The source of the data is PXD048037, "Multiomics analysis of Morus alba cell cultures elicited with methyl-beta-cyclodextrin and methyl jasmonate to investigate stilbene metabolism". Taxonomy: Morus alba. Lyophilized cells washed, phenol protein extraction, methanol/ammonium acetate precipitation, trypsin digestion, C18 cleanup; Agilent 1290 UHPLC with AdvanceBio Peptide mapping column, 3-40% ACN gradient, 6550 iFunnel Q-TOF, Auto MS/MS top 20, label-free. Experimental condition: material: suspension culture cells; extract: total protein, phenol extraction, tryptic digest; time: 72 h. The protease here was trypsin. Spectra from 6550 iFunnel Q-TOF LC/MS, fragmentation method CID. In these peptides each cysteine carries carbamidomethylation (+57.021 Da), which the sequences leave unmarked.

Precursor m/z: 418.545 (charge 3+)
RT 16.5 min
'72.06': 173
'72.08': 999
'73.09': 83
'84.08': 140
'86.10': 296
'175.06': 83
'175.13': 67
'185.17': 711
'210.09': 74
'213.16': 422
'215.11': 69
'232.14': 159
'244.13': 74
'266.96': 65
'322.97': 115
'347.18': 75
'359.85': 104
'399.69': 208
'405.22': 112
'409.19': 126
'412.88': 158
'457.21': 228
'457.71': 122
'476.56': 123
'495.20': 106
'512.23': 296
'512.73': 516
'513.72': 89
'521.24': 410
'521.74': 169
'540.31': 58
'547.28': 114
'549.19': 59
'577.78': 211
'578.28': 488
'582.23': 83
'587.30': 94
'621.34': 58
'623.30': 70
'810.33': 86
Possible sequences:
#1 VLQDNHSIDGR (confident)
Modified residues: none; Chemical formula: C51H84N18O19; Monoisotopic mass: 1252.6160 Da; Intensity explained: 62%; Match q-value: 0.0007; Source protein: Uncharacterized RNA-binding protein (L484_003718, W9S372); Residues: 63-73
Ion assignments: 72.08 = imm. V, 86.10 = imm. L/I, 185.17 = a2, 213.16 = b2, 215.11 = y2-17, 232.14 = y2, 399.69 = y7^2, 412.88 = precursor-17^3, 457.21 = y8^2, 512.23 = y9-18^2, 512.73 = y9-17^2, 521.24 = y9^2, 547.28 = y5, 577.78 = y10^2